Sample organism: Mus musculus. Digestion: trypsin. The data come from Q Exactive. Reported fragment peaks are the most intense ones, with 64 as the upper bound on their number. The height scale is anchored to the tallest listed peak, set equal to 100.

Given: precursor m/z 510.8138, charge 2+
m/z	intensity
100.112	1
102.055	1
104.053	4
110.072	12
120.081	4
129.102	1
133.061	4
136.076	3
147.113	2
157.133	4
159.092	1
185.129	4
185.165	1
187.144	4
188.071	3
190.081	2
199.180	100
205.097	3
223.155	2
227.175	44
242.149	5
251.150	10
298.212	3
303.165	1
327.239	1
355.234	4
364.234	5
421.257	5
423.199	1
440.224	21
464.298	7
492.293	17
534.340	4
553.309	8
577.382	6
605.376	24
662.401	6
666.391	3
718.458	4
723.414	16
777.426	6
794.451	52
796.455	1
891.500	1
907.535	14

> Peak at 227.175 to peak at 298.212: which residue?
Difference 71.037, in line with alanine (A) (residue mass 71.037).

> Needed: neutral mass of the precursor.
1019.613 Da, obtained as 2 × (m/z − 1.00728).

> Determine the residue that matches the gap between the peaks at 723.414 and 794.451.
With a residue mass of 71.037, alanine (A) matches the gap of 71.037.

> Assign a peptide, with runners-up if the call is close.
  ILAGILHLGN (prob. 99%)

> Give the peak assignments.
[(133.061, "y1"), (190.081, "y2"), (303.165, "y3"), (440.224, "y4"), (553.309, "y5"), (666.391, "y6"), (723.414, "y7"), (794.451, "y8"), (907.535, "y9"), (227.175, "b2"), (298.212, "b3"), (355.234, "b4"), (718.458, "b7"), (423.199, "y4-NH3"), (777.426, "y8-NH3"), (199.180, "a2"), (327.239, "a4"), (157.133, "int LA-CO"), (185.129, "int LA"), (223.155, "int LH-CO"), (242.149, "int LAG"), (251.150, "int LH"), (364.234, "int ILH"), (421.257, "int GILH"), (110.072, "imm H")]

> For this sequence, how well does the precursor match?
By calculation the m/z is 510.8137, which means an error of +0.3 ppm.

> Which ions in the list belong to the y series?
y1, y2, y3, y4, y5, y6, y7, y8 and y9.